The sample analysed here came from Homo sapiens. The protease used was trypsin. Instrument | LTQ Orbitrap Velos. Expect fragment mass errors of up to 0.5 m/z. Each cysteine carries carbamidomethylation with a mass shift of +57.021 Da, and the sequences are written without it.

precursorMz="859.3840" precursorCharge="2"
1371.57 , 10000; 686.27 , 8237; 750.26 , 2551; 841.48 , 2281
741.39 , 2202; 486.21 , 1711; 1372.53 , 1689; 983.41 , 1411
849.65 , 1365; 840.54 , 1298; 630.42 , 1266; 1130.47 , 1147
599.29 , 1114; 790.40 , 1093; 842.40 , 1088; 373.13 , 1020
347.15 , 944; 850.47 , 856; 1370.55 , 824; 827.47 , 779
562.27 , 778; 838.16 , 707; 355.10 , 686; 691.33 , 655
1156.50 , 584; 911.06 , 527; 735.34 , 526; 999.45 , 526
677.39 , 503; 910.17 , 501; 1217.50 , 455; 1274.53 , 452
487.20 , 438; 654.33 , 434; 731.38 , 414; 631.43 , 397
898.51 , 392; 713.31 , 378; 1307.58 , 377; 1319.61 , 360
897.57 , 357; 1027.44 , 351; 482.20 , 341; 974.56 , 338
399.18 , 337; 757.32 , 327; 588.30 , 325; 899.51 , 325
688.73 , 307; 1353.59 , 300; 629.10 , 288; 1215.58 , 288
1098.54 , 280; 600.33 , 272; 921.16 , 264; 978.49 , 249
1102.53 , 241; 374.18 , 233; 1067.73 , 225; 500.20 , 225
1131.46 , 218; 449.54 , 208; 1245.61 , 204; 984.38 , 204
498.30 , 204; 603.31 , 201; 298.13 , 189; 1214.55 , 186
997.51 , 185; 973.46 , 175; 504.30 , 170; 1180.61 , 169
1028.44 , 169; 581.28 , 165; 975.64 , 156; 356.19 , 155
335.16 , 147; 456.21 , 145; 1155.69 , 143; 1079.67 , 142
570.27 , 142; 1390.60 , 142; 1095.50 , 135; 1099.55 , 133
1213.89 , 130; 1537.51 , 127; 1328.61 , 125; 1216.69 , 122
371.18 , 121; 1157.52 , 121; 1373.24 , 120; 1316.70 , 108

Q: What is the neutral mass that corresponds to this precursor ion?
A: The value is 1716.753 Da, the product of (m/z − 1.00728) and 2.

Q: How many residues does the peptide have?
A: 14 residues in total.

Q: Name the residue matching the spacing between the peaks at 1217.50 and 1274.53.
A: The spacing of 57.03 matches glycine (G), whose residue mass is 57.02.

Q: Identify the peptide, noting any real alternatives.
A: FAQPGSFEYEYAM[Oxidation]R[Label:13C(6)] - very strong, 99%

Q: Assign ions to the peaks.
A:
347.15 → b3
399.18 → y3
562.27 → y4
570.27 → b6-H2O
588.30 → b6
686.27 → y11^2+
691.33 → y5
735.34 → b7
741.39 → y12-H2O^2+
750.26 → y12^2+
983.41 → y7
984.38 → y7 13C
999.45 → a9
1027.44 → b9
1028.44 → b9 13C
1130.47 → y8
1131.46 → y8 13C
1156.50 → b10
1157.52 → b10 13C
1217.50 → y9
1274.53 → y10
1319.61 → b11
1353.59 → y11-H2O
1371.57 → y11
1390.60 → b12

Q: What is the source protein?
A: Non-POU domain-containing octamer-binding protein (NONO, Q15233), residues 257 to 270.

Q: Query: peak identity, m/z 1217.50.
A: The ion y9 gives the peak at m/z 1217.50; it corresponds to the last 9 residues (SFEYEYAMR), charge 1+.